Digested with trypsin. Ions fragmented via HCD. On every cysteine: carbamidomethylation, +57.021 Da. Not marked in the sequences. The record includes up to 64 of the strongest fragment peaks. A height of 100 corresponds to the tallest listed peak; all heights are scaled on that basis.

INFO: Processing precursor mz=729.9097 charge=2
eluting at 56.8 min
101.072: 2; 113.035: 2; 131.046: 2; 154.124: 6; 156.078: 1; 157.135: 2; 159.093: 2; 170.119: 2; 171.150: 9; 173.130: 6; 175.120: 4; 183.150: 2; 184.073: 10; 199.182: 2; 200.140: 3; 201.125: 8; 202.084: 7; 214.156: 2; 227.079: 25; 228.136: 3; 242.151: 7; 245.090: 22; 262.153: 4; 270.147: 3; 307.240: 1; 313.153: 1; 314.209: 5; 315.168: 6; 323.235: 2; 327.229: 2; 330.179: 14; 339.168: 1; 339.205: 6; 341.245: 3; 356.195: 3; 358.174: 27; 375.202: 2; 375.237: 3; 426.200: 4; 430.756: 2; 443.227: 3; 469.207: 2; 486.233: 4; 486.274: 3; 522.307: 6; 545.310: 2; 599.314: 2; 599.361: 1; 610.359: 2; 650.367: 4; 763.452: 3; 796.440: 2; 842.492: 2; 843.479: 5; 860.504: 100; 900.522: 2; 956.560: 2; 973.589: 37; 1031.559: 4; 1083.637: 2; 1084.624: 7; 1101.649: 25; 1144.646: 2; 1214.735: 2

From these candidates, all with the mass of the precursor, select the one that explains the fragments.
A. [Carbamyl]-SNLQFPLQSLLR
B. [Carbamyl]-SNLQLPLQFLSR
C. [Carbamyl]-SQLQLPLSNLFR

It is B, [Carbamyl]-SNLQLPLQFLSR. Matched ions (b and y): 8 for A, 16 for B and 2 for C.

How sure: very likely
What each peak is:
175.120	y1
262.153	y2
375.237	y3
522.307	y4
650.367	y5
763.452	y6
860.504	y7
430.756	y7++
973.589	y8
1101.649	y9
1214.735	y10
131.046	b1
245.090	b2
358.174	b3
486.233	b4
599.314	b5
842.492	y7-H2O
843.479	y7-NH3
956.560	y8-NH3
1083.637	y9-H2O
1084.624	y9-NH3
599.361	y10-NH3++
227.079	b2-H2O
469.207	b4-NH3
330.179	a3
173.130	internal-LS-CO
200.140	internal-NL-CO
201.125	internal-LS
214.156	internal-LQ-CO
228.136	internal-NL
242.151	internal-LQ
339.205	internal-QLP
356.195	internal-NLQ
486.274	internal-PLQF
101.072	Q immonium